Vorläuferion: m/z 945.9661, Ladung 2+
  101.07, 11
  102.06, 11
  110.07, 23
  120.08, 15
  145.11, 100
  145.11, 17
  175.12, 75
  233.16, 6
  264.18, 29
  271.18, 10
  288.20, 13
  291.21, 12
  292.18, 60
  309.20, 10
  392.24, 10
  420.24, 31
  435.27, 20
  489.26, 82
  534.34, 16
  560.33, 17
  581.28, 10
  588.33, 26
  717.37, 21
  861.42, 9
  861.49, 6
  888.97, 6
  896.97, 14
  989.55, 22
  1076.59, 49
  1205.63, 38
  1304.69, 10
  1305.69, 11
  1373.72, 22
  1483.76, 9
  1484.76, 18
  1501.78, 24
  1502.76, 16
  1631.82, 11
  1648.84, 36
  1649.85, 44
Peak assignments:
175.12,y1
288.20,y2
435.27,y3
534.34,y4
861.49,y7
989.55,y9
1076.59,y10
1205.63,y11
1304.69,y12
292.18,b1
420.24,b2
271.18,y2-17
1373.72,y13-98
1501.78,y14-98
489.26,b3-98
588.33,b4-98
717.37,b5-98
861.42,b7-98
264.18,a1
392.24,a2
896.97,prec-98^2+
101.07,imm. Q
102.06,imm. E
120.08,imm. F
145.11,cleaved tag
1305.69,y12 isotope
Proposed sequence: (itraq4)-FQS(ph)VESGANNVVFIR
Probability correct: 99%
Elemental formula: C78[13C]3H128N22[15N]O27P | Theoretical neutral mass: 1889.9159 Da | Explained intensity: 76% | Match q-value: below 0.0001 | From protein: THUMP domain-containing protein 1 (Thumpd1, Q99J36) | Location: 117-131 | Precursor neutral mass: 1889.918 Da | Order not shown by the fragments: G7-A8, N9-V11

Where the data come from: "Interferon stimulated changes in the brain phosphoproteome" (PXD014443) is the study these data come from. Sample from Mus musculus. Sample details: material: primary astrocytes; extract: singly phosphorylated peptides; fraction: 2. Cleavage enzyme: trypsin. What were the spectra measured on? Q Exactive.